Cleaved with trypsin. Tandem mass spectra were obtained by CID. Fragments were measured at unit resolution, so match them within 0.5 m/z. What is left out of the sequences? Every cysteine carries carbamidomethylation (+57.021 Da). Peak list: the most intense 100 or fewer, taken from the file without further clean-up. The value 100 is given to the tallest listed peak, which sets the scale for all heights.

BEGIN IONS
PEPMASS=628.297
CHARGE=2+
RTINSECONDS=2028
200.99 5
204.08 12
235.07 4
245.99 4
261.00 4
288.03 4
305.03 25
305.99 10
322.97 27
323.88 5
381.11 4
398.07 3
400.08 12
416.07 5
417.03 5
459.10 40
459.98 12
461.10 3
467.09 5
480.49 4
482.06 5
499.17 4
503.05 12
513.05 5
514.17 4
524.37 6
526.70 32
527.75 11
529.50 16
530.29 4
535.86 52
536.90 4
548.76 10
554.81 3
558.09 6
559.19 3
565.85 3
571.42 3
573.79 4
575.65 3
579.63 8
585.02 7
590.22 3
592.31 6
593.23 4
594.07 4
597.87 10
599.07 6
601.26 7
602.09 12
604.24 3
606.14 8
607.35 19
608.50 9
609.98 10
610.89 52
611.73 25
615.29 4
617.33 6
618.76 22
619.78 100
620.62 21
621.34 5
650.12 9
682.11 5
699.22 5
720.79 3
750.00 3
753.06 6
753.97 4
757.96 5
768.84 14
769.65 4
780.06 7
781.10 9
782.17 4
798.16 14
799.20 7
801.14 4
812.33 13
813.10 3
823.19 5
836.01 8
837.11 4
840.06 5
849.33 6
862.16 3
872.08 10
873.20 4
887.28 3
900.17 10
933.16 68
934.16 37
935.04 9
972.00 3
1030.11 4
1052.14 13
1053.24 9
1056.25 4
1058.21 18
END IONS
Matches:
1. ANHPWFSPDGK | 99%
Theoretical neutral mass: 1254.5782 Da
Backbone bonds with an ion: 6 of 10
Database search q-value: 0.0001
Order not shown by the fragments: A1-N2, P4-W5, P8-D9, G10-K11
Interpreted peaks:
- y2 +GK, 204.08
- y4 +PD, 416.07
- y5 +S, 503.05
- y6 +F, 650.12
- y8 +PW, 933.16
- y9(2+) +H, 535.86
- b3 +ANH, 322.97
- b5 +PW, 606.14
- b6 +F, 753.06
- y4-H2O, 398.07
- b3-H2O, 305.03
- b7-NH3, 823.19
- b9(2+) or y9-H2O(2+), 526.70
- y8 iso1, 934.16